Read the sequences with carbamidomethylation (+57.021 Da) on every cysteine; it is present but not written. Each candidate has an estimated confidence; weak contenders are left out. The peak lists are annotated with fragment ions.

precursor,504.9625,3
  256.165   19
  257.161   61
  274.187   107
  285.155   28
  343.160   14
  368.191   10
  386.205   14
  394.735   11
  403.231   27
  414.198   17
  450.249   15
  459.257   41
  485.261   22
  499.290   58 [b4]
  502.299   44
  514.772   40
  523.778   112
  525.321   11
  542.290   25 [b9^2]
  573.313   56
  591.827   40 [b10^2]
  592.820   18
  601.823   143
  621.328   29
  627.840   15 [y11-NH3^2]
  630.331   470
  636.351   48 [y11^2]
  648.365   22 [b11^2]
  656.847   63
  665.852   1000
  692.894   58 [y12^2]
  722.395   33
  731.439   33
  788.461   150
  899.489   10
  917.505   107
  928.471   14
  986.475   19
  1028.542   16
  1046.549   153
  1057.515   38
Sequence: KIQEAIREDVIAK
Confidence: 90%
Alternative assignments: none close
Modified residues: none
Molecular formula: C66H117N19O21
Precursor error: -1.0 ppm
Explained intensity: 8%
Backbone bonds with an ion: 6 of 12
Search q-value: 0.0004
Protein's organism: Myxococcus xanthus
Precursor neutral mass: 1511.866 Da
Order taken from the database: Q3-E4, A5-D9, A12-K13
Apparently also in the isolation window: ALAGGVEEGTKVEVR/3 at m/z 505.61, with b3 256.165, y2 274.187, y3 403.231, y4 502.299, y6 731.439, y7 788.461, y8 917.505, y9 1046.549

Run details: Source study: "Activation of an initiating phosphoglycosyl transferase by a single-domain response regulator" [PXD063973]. The specimen is from Myxococcus xanthus DK 1622. The protein sample was treated with trypsin for digestion. The instrument was Orbitrap Exploris 480, and the fragmentation method was HCD.